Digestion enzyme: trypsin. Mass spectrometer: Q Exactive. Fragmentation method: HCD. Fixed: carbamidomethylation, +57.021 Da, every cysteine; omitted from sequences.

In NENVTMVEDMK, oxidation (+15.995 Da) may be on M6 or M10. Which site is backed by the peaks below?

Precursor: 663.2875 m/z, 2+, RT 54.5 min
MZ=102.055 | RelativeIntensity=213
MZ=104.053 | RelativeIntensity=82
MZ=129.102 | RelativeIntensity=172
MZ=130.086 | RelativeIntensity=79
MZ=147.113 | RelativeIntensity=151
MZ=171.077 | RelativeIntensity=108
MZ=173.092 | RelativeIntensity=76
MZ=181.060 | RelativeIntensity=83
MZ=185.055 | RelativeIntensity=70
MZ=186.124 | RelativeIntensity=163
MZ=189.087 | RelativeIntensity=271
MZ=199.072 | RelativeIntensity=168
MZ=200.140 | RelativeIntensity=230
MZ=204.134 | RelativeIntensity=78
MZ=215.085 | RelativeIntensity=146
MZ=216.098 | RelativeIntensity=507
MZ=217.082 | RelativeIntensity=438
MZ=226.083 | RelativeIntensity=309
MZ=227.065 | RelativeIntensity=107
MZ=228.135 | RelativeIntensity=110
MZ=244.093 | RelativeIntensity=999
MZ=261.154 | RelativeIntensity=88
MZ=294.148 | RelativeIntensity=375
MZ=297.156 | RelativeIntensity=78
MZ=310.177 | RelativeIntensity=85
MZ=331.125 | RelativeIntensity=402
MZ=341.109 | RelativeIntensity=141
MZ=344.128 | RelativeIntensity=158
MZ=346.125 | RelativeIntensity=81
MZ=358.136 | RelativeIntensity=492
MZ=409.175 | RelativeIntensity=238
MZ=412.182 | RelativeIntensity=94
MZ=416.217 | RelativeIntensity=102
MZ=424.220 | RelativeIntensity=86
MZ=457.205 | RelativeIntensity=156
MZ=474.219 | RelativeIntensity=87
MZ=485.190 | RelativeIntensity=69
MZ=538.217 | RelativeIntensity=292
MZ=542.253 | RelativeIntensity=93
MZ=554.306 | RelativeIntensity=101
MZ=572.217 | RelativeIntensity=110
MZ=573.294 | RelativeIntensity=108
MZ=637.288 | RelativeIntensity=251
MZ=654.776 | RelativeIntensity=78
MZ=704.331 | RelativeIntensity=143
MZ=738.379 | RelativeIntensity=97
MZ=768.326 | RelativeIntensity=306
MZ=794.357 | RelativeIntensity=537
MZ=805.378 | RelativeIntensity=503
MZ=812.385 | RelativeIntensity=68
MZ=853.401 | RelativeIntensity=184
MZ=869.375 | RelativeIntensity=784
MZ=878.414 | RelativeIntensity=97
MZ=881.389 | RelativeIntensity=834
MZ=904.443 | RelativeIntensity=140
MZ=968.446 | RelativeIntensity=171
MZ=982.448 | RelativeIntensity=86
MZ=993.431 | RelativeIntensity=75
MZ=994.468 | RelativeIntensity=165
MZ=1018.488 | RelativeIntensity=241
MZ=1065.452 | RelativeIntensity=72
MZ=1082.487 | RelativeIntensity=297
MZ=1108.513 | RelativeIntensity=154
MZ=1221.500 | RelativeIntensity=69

The modification is assigned to M10: NENVTMVEDM(+15.99)K. For y2+ at 294.148, y4+ at 538.217 and y5+ at 637.288, M10 gives a match and placement on M6 gives none.

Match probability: 99%
What each peak is: 147.113 y1+ +K, 294.148 y2+ +M(+15.99), 409.175 y3+ +D, 538.217 y4+ +E, 637.288 y5+ +V, 768.326 y6+ +M, 869.375 y7+ +T, 968.446 y8+ +V, 1082.487 y9+ +N, 244.093 b2+ +NE, 358.136 b3+ +N, 457.205 b4+ +V, 129.102 y1-H2O+, 130.086 y1-NH3+, 474.219 y4-CH4SO+, 704.331 y6-CH4SO+, 805.378 y7-CH4SO+, 904.443 y8-CH4SO+, 1018.488 y9-CH4SO+, 1065.452 y9-NH3+, 226.083 b2-H2O+, 227.065 b2-NH3+, 341.109 b3-NH3+, 216.098 a2+, 654.776 precursor-NH3++, 102.055 imm. E, 104.053 imm. M